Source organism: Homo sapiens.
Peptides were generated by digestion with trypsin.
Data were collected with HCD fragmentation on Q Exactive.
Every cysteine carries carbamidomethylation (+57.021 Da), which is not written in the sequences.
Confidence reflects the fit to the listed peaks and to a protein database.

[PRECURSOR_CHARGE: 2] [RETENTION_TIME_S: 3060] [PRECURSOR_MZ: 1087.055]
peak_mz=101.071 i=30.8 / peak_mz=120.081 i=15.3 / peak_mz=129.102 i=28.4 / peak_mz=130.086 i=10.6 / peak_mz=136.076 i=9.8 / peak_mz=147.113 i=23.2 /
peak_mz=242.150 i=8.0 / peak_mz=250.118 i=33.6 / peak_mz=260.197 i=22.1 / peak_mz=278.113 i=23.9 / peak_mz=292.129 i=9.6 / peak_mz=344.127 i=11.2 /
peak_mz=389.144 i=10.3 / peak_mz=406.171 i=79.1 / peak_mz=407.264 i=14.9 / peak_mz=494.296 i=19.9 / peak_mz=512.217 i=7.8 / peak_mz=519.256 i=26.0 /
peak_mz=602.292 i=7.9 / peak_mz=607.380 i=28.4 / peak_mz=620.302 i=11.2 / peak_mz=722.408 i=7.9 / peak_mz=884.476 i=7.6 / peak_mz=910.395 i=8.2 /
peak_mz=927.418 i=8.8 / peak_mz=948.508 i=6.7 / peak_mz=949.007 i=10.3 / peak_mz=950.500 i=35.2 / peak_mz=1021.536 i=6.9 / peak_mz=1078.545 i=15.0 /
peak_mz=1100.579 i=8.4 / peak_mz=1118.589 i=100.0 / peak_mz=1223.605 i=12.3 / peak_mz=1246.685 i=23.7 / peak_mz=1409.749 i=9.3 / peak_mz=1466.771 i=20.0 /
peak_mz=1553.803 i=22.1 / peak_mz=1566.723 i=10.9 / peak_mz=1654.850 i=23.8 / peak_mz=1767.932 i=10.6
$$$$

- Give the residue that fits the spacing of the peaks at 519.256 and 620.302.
  The distance between the peaks is 101.046, which fits the residue mass of threonine (T), 101.048.

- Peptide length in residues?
  Its length is 19 residues.

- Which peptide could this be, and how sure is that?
  NYQLTSGYKPAPMDLSFIK, probability 0.99

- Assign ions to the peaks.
  147.113  y1 +K
260.197  y2 +I
407.264  y3 +F
494.296  y4 +S
607.380  y5 +L
722.408  y6 +D
950.500  y8 +PM
1021.536  y9 +A
1118.589  y10 +P
1246.685  y11 +K
1409.749  y12 +Y
1466.771  y13 +G
1553.803  y14 +S
1654.850  y15 +T
1767.932  y16 +L
884.476  y16(2+)
948.508  y17(2+) +Q
278.113  b2 +NY
406.171  b3 +Q
519.256  b4 +L
620.302  b5 +T
927.418  b8 +SGY
1223.605  b11 +KPA
1566.723  b14 +PMD
129.102  y1-H2O
130.086  y1-NH3
1100.579  y10-H2O
389.144  b3-NH3
602.292  b5-H2O
910.395  b8-NH3
250.118  a2
1078.545  parent-NH3(2+)
242.150  int. QL
292.129  int. YQ
344.127  int. PMD
512.217  int. PAPMD
101.071  Q immonium
120.081  F immonium
136.076  Y immonium
949.007  y17(2+) isotope

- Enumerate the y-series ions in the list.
  y1, y2, y3, y4, y5, y6, y8, y9, y10, y11, y12, y13, y14, y15, y16 and y17.

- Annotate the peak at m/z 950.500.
  The identity of the m/z 950.500 peak is y8: the last 8 residues (PMDLSFIK), charge 1+.

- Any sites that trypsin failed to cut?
  Missed sites: 0.

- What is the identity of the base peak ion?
  The signal at m/z 1118.589 is annotated y10: the last 10 residues (PAPMDLSFIK), charge 1+.